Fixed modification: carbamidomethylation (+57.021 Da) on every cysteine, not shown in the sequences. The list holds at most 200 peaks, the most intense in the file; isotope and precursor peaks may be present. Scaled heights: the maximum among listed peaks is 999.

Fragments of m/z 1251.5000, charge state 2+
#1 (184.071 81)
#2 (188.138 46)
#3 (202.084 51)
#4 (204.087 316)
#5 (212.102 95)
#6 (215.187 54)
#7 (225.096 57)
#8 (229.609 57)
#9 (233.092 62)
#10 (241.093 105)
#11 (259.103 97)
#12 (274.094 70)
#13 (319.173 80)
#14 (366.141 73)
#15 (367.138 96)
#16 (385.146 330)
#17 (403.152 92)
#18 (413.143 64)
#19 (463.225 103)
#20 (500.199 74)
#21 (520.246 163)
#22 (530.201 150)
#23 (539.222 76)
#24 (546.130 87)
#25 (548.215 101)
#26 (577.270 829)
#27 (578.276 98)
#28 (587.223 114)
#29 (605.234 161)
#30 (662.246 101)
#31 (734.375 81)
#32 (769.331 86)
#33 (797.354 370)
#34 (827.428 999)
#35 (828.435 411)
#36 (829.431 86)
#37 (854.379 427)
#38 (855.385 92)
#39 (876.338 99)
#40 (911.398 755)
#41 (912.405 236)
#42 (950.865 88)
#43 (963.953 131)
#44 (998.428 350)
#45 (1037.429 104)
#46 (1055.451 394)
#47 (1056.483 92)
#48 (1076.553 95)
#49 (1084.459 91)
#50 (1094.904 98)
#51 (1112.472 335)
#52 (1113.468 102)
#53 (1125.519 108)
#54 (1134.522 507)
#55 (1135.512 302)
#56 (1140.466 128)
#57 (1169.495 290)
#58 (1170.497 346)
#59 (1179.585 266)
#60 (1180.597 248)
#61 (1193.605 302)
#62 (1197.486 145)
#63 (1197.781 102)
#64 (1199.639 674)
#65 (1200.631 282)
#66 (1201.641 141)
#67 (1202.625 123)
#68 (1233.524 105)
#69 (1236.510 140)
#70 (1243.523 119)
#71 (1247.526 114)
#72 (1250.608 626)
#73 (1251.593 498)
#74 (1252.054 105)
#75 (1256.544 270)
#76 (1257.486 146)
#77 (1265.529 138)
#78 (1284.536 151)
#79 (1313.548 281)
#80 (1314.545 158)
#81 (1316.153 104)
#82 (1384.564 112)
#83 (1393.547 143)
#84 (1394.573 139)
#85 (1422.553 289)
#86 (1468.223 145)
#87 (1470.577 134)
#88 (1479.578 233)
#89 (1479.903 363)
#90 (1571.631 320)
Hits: {"GGHSGGSGGNYGGGSGSGGGSGGGYGGGSGSR": "fairly high"}
Modifications: none
Molecular formula: C95H140N38O43
Theoretical neutral mass: 2500.9936 Da
Precursor error: -3.3 ppm
Explained intensity: 33%
Neutral mass: 2500.985 Da
Peaks accounted for:
* 184.071 = internal-SGG-H2O
* 202.084 = internal-SGG
* 259.103 = internal-GGSG
* 319.173 = y3
* 463.225 = y5
* 520.246 = y6
* 577.270 = y7
* 578.276 = y7 13C
* 797.354 = y9
* 854.379 = y10
* 855.385 = y10 13C
* 911.398 = y11
* 912.405 = y11 13C
* 998.428 = y12
* 1055.451 = y13
* 1112.472 = y14
* 1113.468 = y14 13C
* 1169.495 = y15
* 1170.497 = y15 13C
* 1313.548 = y17
* 1314.545 = y17 13C
* 1571.631 = y21

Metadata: The specimen is from Homo sapiens. Conditions of this sample: material: exosomes (extracellular vesicles) from AML blasts; clinical group: acute myeloid leukemia; method: LC-MS/MS, Q Exactive. Ions fragmented via HCD.